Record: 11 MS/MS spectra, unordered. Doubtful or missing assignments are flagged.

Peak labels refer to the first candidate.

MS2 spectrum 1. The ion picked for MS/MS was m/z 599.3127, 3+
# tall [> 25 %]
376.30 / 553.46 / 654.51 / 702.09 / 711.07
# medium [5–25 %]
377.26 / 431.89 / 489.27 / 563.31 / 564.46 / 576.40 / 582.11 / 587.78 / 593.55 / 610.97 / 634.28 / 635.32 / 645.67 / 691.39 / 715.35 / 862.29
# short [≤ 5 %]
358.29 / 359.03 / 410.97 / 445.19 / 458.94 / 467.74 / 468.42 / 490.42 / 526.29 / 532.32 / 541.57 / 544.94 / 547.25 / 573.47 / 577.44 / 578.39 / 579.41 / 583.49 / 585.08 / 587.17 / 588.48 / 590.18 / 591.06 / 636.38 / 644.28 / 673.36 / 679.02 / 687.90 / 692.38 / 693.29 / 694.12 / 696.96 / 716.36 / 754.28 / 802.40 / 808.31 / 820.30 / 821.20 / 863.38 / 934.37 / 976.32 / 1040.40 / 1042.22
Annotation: 376.30 (y1 +K(tmt)), 489.27 (y2 +L), 576.40 (y3 +S), 691.39 (y4 +D), 467.74 (y6 2+ +NE), 644.28 (b4), 715.35 (b5 +A), 862.29 (b6 +F), 431.89 (b6 2+), 553.46 (b8 2+ +NE), 610.97 (b9 2+ +D), 654.51 (b10 2+ +S), 711.07 (b11 2+ +L), 673.36 (y4-H2O), 702.09 (b11-H2O 2+), 593.55 (p-H2O 3+), 377.26 (y1 isotope), 490.42 (y2 isotope), 577.44 (y3 isotope), 692.38 (y4 isotope), 716.36 (b5 isotope), 863.38 (b6 isotope)
First choice: (tmt)-N(deam)GNQAFNEDSLK(tmt), probability 0.85 or (tmt)-NGN(deam)QAFNEDSLK(tmt), probability 0.10
Positional isomers that this scan does not fully resolve.
Monoisotopic mass: 1794.9154 Da; Mass error: +0.5 ppm; Cleavages seen: 7 of 11; Organism: Mus musculus; Order not shown by the fragments: N1-Q4, N7-E8

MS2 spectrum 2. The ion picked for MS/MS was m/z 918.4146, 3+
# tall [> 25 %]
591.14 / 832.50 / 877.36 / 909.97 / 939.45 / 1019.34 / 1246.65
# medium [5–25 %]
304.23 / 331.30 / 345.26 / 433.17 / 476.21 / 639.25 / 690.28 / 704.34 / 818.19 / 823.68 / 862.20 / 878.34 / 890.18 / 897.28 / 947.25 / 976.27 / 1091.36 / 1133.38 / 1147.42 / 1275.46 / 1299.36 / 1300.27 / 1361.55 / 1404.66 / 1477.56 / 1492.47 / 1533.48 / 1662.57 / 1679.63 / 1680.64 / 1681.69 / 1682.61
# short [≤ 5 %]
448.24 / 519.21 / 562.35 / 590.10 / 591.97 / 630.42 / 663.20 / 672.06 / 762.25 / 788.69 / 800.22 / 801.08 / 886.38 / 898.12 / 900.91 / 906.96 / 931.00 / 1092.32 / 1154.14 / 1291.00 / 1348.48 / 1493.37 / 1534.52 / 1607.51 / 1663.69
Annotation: none made
First choice: no reliable match

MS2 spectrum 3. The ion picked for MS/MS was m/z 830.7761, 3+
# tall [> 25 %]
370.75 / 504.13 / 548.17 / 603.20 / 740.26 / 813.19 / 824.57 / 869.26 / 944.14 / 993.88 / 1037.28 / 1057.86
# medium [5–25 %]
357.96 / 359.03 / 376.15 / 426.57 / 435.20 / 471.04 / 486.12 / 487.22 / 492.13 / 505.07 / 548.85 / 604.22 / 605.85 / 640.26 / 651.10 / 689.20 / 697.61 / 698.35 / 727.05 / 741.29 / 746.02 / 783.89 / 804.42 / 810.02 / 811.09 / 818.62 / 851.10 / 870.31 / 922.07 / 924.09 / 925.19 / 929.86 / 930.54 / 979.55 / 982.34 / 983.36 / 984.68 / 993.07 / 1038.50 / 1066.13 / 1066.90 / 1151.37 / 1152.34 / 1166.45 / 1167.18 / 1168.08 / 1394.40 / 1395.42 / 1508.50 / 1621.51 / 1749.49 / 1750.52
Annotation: 376.15 (y1 +K(tmt)), 504.13 (y2 +Q), 603.20 (y3 +V), 740.26 (y4 +H), 370.75 (y4 2+), 869.26 (y5 +E), 435.20 (y5 2+), 982.34 (y6 +L), 548.17 (y7 2+ +L), 605.85 (y8 2+ +D), 727.05 (y10 2+ +NQ), 783.89 (y11 2+ +L), 1066.13 (y15 2+), 651.10 (b3 +(tmt)-EYE), 811.09 (b4 +C(cam)), 924.09 (b5 +I), 1037.28 (b6 +L), 1151.37 (b7 +N), 640.26 (b8 2+ +Q), 1394.40 (b9 +D), 697.61 (b9 2+), 944.14 (b13 2+), 993.88 (b14 2+ +V), 1057.86 (b15 2+ +Q), 357.96 (y1-H2O), 486.12 (y2-H2O), 824.57 (p-H2O 3+), 505.07 (y2 isotope), 604.22 (y3 isotope), 741.29 (y4 isotope), 870.31 (y5 isotope), 925.19 (b5 isotope), 983.36 (y6 isotope), 1152.34 (b7 isotope), 1395.42 (b9 isotope)
First choice: (tmt)-EYEC(cam)ILNQDLLEHVQK(tmt) with an M+1 precursor, probability 0.99
Monoisotopic mass: 2488.3038 Da; Cleavages seen: 14 of 15; Organism: Mus musculus; Order not shown by the fragments: Y2-E3

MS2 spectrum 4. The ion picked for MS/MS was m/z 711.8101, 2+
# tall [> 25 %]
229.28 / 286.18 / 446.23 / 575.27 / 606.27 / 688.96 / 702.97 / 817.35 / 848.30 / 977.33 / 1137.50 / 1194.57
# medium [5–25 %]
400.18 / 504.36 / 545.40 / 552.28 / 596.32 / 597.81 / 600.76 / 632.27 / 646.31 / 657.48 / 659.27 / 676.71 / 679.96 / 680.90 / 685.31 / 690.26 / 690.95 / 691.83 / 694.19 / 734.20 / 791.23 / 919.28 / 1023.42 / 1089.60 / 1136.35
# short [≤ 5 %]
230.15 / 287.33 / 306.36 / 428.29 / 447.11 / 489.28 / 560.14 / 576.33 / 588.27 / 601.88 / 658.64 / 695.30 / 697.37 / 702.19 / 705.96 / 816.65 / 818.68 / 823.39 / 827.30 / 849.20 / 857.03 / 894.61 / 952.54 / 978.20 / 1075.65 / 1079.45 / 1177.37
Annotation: 229.28 (y2 +PL), 286.18 (y3 +G), 446.23 (y4 +C(cam)), 606.27 (y5 +C(cam)), 734.20 (y6 +Q), 791.23 (y7 +G), 848.30 (y8 +G), 919.28 (y9 +A), 1079.45 (y10 +C(cam)), 1136.35 (y11 +G), 504.36 (b3 +(tmt)-GGC(cam)), 575.27 (b4 +A), 632.27 (b5 +G), 817.35 (b7 +GQ), 977.33 (b8 +C(cam)), 1137.50 (b9 +C(cam)), 1194.57 (b10 +G), 428.29 (y4-H2O), 588.27 (y5-H2O), 1177.37 (b10-NH3), 702.97 (p-H2O 2+), 447.11 (y4 isotope), 576.33 (b4 isotope), 849.20 (y8 isotope), 978.20 (b8 isotope)
First choice: (tmt)-GGC(cam)AGGQC(cam)C(cam)GPL, probability 0.99
Monoisotopic mass: 1421.6053 Da; Mass error: +0.3 ppm; Cleavages seen: 10 of 11; Organism: Mus musculus; Order not shown by the fragments: P11-L12

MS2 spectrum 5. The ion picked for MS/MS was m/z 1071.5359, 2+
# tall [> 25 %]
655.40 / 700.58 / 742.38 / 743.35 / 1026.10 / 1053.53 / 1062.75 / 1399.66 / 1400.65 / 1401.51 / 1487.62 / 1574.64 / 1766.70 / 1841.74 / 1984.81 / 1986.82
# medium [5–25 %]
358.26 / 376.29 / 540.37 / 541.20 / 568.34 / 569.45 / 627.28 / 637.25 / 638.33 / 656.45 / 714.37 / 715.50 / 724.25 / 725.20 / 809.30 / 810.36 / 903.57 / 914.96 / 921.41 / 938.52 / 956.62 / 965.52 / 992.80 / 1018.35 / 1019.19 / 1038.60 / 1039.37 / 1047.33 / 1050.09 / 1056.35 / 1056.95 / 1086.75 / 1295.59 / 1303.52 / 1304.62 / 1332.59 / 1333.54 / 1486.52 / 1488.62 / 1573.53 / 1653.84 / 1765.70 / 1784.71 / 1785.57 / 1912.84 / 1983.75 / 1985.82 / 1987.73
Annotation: 376.29 (y1 +K(tmt)), 809.30 (y4 +C(cam)C(cam)I), 938.52 (y5 +E), 1399.66 (y9), 700.58 (y9 2+), 1486.52 (y10 +S), 1573.53 (y11 +S), 568.34 (b4), 655.40 (b5 +S), 742.38 (b6 +S), 1332.59 (b11), 1765.70 (b14 +C(cam)C(cam)I), 1766.70 (y13-NH3), 637.25 (b5-H2O), 638.33 (b5-NH3), 724.25 (b6-H2O), 1038.60 (b9-H2O), 540.37 (a4), 627.28 (a5), 714.37 (a6), 921.41 (y5-NH3 or y14 2+), 656.45 (b5 isotope)
First choice: (tmt)-AGPLSSPGC(cam)FEC(cam)C(cam)IK(tmt) with an M+1 precursor, probability 0.99
Monoisotopic mass: 2140.0521 Da; Cleavages seen: 6 of 14; Organism: Mus musculus; Order not shown by the fragments: A1-L4, P7-F10, C12-I14

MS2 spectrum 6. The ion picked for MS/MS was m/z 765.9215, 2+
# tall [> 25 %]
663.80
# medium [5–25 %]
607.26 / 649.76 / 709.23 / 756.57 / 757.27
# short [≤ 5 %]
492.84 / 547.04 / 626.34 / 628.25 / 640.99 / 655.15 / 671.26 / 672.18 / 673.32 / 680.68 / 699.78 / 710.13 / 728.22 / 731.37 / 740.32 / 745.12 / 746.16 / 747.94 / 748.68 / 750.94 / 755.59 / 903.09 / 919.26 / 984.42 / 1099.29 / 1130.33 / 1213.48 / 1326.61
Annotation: 984.42 (b7), 1326.61 (b10 +DNI)
First choice: (tmt)-ALTLQDLDNIW, probability 0.90
Monoisotopic mass: 1529.8292 Da; Mass error: -0.5 ppm; Cleavages seen: 2 of 10; Organism: Mus musculus; Order not shown by the fragments: A1-L7, D8-I10

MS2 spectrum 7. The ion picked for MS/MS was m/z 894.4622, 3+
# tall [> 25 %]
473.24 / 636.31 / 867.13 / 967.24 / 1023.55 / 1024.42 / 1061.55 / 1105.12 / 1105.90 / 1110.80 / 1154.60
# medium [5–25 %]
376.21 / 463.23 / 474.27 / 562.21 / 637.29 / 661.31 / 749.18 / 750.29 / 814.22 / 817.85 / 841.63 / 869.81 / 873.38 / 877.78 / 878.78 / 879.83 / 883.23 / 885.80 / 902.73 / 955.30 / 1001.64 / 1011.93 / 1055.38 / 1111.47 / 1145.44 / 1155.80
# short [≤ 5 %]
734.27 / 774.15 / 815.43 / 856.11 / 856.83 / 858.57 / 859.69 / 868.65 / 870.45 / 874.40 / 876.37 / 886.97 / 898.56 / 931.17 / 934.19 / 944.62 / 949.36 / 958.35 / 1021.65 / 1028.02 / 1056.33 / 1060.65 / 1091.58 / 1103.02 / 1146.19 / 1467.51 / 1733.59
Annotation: 376.21 (y1 +K(tmt)), 473.24 (y2 +P), 636.31 (y3 +Y), 949.36 (y6 +AEL), 877.78 (y12 2+), 817.85 (b12 2+), 867.13 (b13 2+ +V), 902.73 (b14 2+ +A), 967.24 (b15 2+ +E), 1023.55 (b16 2+ +L), 1105.12 (b17 2+ +Y), 1055.38 (b8 or y15-H2O 2+), 474.27 (y2 isotope), 637.29 (y3 isotope)
First choice: (tmt)-LGD(-h2o)GLFLQC(cam)C(cam)EEVAELYPK(tmt), probability 0.75

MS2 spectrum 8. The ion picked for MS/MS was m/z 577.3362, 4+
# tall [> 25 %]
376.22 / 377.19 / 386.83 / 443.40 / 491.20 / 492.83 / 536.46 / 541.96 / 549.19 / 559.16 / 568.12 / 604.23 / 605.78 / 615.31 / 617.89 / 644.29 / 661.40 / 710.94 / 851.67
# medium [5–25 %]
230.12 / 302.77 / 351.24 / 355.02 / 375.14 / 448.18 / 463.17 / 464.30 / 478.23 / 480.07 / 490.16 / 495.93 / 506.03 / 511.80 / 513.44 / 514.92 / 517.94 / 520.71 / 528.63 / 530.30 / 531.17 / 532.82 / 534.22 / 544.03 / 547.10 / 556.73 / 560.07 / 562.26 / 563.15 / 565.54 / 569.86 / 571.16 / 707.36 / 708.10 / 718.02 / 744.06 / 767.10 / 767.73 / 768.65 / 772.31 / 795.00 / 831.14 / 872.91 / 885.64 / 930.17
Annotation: 376.22 (y1 +K(tmt)), 491.20 (y2 +D), 617.89 (y9 2+), 661.40 (y10 2+ +S), 710.94 (y11 2+ +V), 767.73 (y12 2+ +I), 490.16 (b2 +(tmt)-FI), 351.24 (b4 2+ +NP), 772.31 (b5 +A), 536.46 (b8 2+ +IVS), 795.00 (b13 2+), 302.77 (y3 2+ or b3 2+), 604.23 (b3 or y3), 851.67 (y14 2+ or b14 2+)
First choice: (tmt)-FINPAIVSPYEAGILDK(tmt) with an M+1 precursor, probability 0.99
Monoisotopic mass: 2304.3135 Da; Cleavages seen: 9 of 16; Organism: Mus musculus; Order not shown by the fragments: F1-I2, N3-P4, P9-G13

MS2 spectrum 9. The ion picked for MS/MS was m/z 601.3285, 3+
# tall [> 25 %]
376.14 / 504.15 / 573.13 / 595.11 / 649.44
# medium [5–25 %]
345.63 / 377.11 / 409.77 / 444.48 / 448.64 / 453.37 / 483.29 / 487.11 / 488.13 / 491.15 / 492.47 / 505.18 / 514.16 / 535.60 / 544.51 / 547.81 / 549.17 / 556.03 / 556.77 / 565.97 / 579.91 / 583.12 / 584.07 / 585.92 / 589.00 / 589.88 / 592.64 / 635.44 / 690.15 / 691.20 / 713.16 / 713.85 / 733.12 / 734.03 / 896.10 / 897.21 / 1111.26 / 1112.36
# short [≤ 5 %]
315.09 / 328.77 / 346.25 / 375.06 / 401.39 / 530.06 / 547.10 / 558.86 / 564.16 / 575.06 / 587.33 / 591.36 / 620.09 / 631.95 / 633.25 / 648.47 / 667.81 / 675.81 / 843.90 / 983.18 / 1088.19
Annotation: 376.14 (y1 +K(tmt)), 504.15 (y2 +Q), 690.15 (y3 +W), 345.63 (y3 2+), 453.37 (y5 2+ +SQ), 585.92 (b3 +(tmt)-NLE), 733.12 (b4 +F), 896.10 (b5 +Y), 448.64 (b5 2+), 983.18 (b6 +S), 492.47 (b6 2+), 1111.26 (b7 +Q), 556.03 (b7 2+), 649.44 (b8 2+ +W), 713.16 (b9 2+ +Q), 487.11 (y2-NH3), 595.11 (p-H2O 3+), 377.11 (y1 isotope), 505.18 (y2 isotope), 691.20 (y3 isotope)
First choice: (tmt)-NLEFYSQWQK(tmt) with an M+1 precursor, probability 0.99
Monoisotopic mass: 1799.9612 Da; Cleavages seen: 7 of 9; Organism: Mus musculus; Order not shown by the fragments: N1-E3

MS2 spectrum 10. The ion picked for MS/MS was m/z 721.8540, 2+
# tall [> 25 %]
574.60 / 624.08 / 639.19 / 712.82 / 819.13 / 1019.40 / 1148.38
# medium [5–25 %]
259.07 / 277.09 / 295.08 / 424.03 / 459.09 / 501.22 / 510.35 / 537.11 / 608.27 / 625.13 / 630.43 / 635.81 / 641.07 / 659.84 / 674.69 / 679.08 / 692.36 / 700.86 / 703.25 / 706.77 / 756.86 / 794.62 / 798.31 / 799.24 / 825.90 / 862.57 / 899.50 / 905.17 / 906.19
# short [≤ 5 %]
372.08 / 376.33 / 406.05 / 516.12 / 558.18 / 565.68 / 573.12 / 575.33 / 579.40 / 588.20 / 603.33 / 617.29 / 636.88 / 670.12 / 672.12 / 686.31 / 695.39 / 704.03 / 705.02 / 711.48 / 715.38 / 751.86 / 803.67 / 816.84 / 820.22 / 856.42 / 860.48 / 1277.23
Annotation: 295.08 (y2 +EF), 424.03 (y3 +E), 537.11 (y4 +L), 624.08 (y5 +S), 516.12 (b3 +(tmt)-NGD), 573.12 (b4 +G), 819.13 (b6 +FV), 906.19 (b7 +S), 1019.40 (b8 +L), 1148.38 (b9 +E), 406.05 (y3-H2O), 712.82 (p-H2O 2+), 625.13 (y5 isotope), 820.22 (b6 isotope)
First choice: (tmt)-NGDGFVSLEEF, probability 0.99
Monoisotopic mass: 1441.6928 Da; Mass error: +0.4 ppm; Cleavages seen: 6 of 10; Organism: Mus musculus; Order not shown by the fragments: N1-D3, F5-V6, E10-F11

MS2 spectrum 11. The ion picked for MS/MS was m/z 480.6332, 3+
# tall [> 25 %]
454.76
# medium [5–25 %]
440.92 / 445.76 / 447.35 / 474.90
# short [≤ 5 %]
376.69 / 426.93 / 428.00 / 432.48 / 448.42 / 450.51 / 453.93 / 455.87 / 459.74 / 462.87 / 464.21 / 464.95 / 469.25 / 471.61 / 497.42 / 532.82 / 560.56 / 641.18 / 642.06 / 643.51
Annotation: 447.35 (y2 +AK(tmt)), 560.56 (y3 +I), 440.92 (b6 2+), 497.42 (b7 2+ +I), 474.90 (p-H2O 3+), 448.42 (y2 isotope)
First choice: (tmt)-RAHSAQIAK(tmt), probability 0.45

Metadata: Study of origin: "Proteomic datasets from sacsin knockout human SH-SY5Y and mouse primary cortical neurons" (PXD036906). Sampled organism(s): Mus musculus. The enzyme used for digestion was trypsin. How were the ions fragmented? By CID. Fragment masses are of low resolution, good to about 0.5 m/z.